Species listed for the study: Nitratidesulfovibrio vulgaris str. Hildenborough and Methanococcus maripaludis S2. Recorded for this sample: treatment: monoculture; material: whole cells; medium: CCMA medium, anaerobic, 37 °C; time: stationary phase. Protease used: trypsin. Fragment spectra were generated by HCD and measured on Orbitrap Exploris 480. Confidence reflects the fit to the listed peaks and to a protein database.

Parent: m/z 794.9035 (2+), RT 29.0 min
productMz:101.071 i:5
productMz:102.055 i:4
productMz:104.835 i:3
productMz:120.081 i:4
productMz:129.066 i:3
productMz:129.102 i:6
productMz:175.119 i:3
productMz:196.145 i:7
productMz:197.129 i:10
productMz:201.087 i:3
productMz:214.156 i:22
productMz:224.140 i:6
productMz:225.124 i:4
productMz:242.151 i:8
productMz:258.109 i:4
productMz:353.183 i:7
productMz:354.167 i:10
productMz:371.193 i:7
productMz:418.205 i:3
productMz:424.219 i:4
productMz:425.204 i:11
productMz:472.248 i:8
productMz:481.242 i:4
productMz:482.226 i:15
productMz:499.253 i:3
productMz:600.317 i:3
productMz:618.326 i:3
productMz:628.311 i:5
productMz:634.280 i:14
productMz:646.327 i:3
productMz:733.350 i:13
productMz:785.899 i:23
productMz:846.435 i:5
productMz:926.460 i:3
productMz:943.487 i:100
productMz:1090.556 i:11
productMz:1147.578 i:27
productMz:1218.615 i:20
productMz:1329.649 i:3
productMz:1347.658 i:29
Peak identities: 101.07 (a1), 102.06 (immonium E), 120.08 (immonium F), 129.07 (internal-AG), 175.12 (y1), 201.09 (internal-EA), 214.16 (a2), 224.14 (b2-H2O), 225.12 (b2-NH3), 242.15 (b2), 258.11 (internal-EAG), 353.18 (b3-H2O), 354.17 (b3-NH3), 371.19 (b3), 418.21 (y3), 424.22 (b4-H2O), 425.20 (b4-NH3), 472.25 (y8 2+), 481.24 (b5-H2O), 482.23 (b5-NH3), 499.25 (b5), 618.33 (a6), 628.31 (b6-H2O), 634.28 (y5), 646.33 (b6), 733.35 (y6), 785.90 (prec-H2O 2+), 846.44 (y7), 926.46 (y8-NH3), 943.49 (y8), 1090.56 (y9), 1147.58 (y10), 1218.62 (y11), 1329.65 (y12-H2O), 1347.66 (y12)
Peptide call: QIEAGFPIVSENER (prob. 99%)
Calculated mass: 1587.7893 Da
Precursor mass error: +2.0 ppm
Share of listed intensity explained: 93%
Backbone bonds with an ion: 10 of 13
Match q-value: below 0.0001
Protein match: 2-oxosuberate synthase, first step (aksA, Q6M0W5)
Organism: Methanococcus maripaludis
Order taken from the database: Q1-I2, S10-E11, N12-E13